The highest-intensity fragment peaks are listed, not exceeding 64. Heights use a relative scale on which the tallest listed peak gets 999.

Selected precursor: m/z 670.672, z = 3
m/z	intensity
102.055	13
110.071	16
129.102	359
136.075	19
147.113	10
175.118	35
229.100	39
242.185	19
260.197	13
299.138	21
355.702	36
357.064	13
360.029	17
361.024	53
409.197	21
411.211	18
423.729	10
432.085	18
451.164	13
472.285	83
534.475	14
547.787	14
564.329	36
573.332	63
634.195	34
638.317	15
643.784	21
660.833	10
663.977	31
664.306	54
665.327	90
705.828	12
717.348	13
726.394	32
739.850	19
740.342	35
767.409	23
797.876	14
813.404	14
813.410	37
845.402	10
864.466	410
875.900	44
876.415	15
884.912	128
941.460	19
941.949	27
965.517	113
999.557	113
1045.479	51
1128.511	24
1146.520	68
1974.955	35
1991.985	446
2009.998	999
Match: KLSSWDQAETPGHTPSLR
Match confidence: 99%
Backbone bonds with an ion: 13 of 17
Protein's organism: Homo sapiens
Neutral mass: 2008.994 Da
Fragment matches: 102.06 = E immonium | 110.07 = H immonium | 175.12 = y1 | 242.19 = b2 | 355.70 = y6 2+ | 423.73 = y8-H2O 2+ | 472.29 = y4 | 547.79 = y10 2+ | 573.33 = y5 | 638.32 = y12-H2O 2+ | 717.35 = b6 | 767.41 = y7 | 797.88 = y14 2+ | 845.40 = b7 | 864.47 = y8 | 875.90 = y16-H2O 2+ | 876.42 = y16-NH3 2+ | 884.91 = y16 2+ | 941.46 = y17 2+ | 965.52 = y9 | 1045.48 = b9 | 1128.51 = b10-H2O | 1146.52 = b10 | 2010.00 = precursor

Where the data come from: The sample was obtained from Homo sapiens. Sample conditions: strain: HCT116; material: cells; treatment: DSP crosslinking; extract: immunoprecipitation, on-bead tryptic digest. The enzyme used for digestion was trypsin. Data were collected on Q Exactive Plus. Where isotope peaks gave a fragment's charge, it was converted to its singly charged m/z.